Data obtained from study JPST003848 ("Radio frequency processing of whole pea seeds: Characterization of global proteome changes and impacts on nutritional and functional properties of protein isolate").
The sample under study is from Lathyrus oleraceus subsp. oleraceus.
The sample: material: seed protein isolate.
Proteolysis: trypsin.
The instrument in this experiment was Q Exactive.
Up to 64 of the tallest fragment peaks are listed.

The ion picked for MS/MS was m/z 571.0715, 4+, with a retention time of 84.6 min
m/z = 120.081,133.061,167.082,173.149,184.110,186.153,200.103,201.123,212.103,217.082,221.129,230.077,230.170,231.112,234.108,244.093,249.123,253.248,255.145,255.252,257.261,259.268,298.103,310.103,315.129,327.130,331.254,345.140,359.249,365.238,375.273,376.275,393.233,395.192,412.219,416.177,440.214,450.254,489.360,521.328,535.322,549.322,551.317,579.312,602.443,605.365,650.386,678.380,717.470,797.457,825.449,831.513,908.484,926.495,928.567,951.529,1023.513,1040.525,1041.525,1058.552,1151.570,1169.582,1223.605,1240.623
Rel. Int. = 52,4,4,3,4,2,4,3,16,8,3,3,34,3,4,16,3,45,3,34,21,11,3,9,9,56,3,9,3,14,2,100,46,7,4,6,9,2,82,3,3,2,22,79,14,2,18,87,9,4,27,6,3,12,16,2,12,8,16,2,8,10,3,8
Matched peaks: 376.275 (y(1) +K[+229.1629]) | 489.360 (y(2) +I) | 602.443 (y(3) +L) | 717.470 (y(4) +D) | 831.513 (y(5) +N) | 928.567 (y(6) +P) | 521.328 (y(7)^2 +L) | 393.233 (b(1) +[+229.1629]-Y) | 579.312 (b(2) +W) | 678.380 (b(3) +V) | 825.449 (b(4) +F) | 926.495 (b(5) +T) | 1041.525 (b(6) +D) | 1169.582 (b(7) +Q) | 1240.623 (b(8) +A) | 359.249 (y(1)-17) | 908.484 (b(5)-18) | 1023.513 (b(6)-18) | 1151.570 (b(7)-18) | 365.238 (a(1)) | 551.317 (a(2)) | 650.386 (a(3)) | 797.457 (a(4)) | 200.103 (int. QA) | 212.103 (int. PN) | 217.082 (int. TD) | 221.129 (int. FT-28) | 230.077 (int. ND) | 231.112 (int. FT-18) | 244.093 (int. DQ) | 249.123 (int. FT) | 315.129 (int. DQA) | 327.130 (int. PND) | 345.140 (int. TDQ) | 416.177 (int. TDQA) | 440.214 (int. LPND) | 120.081 (Imm-F) | 230.170 (intact tag)
Rank 1: [+229.1629]-YWVFTDQALPNDLIK[+229.1629]
Confidence: 99%
Next best: none
Calculated monoisotopic mass: 2280.2560 Da
Share of listed intensity explained: 81%
Cleavages seen: 14 of 14
Stretches of unproven order: none